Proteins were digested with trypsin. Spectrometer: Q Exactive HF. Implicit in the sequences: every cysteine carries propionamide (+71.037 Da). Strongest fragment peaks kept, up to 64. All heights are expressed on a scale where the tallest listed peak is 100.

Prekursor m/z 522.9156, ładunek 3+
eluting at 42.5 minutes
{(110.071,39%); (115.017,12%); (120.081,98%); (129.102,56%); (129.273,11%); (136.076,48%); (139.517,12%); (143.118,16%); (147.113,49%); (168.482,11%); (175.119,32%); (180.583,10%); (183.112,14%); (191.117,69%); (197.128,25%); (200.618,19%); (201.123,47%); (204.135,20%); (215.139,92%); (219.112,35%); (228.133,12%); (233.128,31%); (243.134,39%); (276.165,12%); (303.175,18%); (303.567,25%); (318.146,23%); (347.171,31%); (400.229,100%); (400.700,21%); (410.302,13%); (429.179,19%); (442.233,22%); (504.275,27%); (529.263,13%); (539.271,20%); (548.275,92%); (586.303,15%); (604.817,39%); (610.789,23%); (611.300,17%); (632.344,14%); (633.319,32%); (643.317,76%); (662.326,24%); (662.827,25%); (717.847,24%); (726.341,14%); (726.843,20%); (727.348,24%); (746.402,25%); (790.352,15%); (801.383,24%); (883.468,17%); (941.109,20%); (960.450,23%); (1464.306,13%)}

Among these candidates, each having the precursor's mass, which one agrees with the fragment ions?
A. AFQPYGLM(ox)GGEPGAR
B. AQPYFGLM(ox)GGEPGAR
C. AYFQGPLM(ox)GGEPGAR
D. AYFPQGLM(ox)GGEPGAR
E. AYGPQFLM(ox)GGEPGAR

Option A: AFQPYGLM(ox)GGEPGAR. Matched b and y ions by option: 12 for A, 9 for B, 8 for C, 9 for D and 8 for E.

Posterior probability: 99%
Peaks accounted for: 120.08 = immonium F | 136.08 = immonium Y | 175.12 = y_1 | 191.12 = a_2 | 200.62 = y_4^2+ | 219.11 = b_2 | 303.18 = y_3 | 318.15 = internal-PYG | 347.17 = b_3 | 400.23 = y_4 | 529.26 = y_5 | 586.30 = y_6 | 610.79 = y_12^2+ | 643.32 = y_7 | 790.35 = y_8 | 960.45 = y_10